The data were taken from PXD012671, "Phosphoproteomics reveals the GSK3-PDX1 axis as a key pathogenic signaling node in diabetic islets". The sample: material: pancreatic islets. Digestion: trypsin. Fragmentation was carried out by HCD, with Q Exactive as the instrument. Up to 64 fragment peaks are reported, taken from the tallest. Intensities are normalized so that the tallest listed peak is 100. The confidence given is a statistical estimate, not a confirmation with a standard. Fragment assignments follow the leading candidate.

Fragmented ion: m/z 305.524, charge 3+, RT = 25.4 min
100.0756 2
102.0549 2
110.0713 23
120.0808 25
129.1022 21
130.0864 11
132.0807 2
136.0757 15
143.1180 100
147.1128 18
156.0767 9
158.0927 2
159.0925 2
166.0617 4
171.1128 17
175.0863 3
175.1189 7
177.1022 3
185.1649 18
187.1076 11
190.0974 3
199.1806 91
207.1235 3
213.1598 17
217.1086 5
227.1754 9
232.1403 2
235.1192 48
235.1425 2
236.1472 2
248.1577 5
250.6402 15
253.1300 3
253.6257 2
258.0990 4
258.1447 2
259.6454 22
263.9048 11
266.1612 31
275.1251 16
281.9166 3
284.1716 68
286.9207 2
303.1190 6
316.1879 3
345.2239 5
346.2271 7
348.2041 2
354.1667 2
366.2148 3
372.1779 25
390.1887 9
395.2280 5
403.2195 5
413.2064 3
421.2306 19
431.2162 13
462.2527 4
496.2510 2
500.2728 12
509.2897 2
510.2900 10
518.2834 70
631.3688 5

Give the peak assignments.
143.1180 [a2], 199.1806 [internal LI-CO], 518.2834 [y4], 284.1716 [y2], 235.1192 [internal PH], 266.1612 [y2-H2O], 372.1779 [internal PHH], 110.0713 [immonium H], 259.6454 [y4++], 129.1022 [y1-H2O], 421.2306 [y3], 147.1128 [y1], 185.1649 [internal VL-CO], 213.1598 [internal VL], 171.1128 [b2], 275.1251 [internal HH], 500.2728 [y4-H2O], 130.0864 [y1-NH3], 227.1754 [internal LI], 403.2195 [y3-H2O], 631.3688 [y5], 316.1879 [y5++], 207.1235 [internal PH-CO], 348.2041 [internal IPH]

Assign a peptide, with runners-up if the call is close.
AVLIPHHK
Assignment confidence: confident, 99%